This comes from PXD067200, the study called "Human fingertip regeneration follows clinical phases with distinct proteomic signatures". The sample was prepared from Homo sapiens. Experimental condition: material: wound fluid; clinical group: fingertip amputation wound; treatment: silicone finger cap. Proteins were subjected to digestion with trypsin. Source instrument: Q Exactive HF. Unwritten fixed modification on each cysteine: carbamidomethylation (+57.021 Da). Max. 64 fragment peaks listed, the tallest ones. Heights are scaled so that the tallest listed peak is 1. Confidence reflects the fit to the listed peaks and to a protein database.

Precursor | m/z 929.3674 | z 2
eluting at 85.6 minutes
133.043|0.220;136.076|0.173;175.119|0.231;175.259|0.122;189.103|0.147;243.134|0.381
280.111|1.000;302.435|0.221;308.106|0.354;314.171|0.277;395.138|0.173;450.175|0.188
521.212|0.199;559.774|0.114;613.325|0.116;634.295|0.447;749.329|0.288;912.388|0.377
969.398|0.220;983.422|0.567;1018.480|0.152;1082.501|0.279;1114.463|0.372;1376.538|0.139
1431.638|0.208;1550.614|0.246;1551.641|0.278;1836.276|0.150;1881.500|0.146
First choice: CFSSDFMAYDIACDR (confidence 99%)
Chemical formula: C78H112N20O27S3
Error: +1.9 ppm
Backbone bonds with an ion: 10 of 14
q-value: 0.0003
Source protein: Attractin (ATRN, O75882)
Protein positions: 585-599
Protein's organism: Homo sapiens
Measured neutral mass: 1856.720 Da
Order not shown by the fragments: C1-F2, S4-F6, C13-D14
Annotated peaks:
175.119 → y1
450.175 → y3
521.212 → y4
634.295 → y5
749.329 → y6
912.388 → y7
983.422 → y8
1114.463 → y9
1550.614 → y13
308.106 → b2
395.138 → b3
133.043 → a1
280.111 → a2
136.076 → immonium Y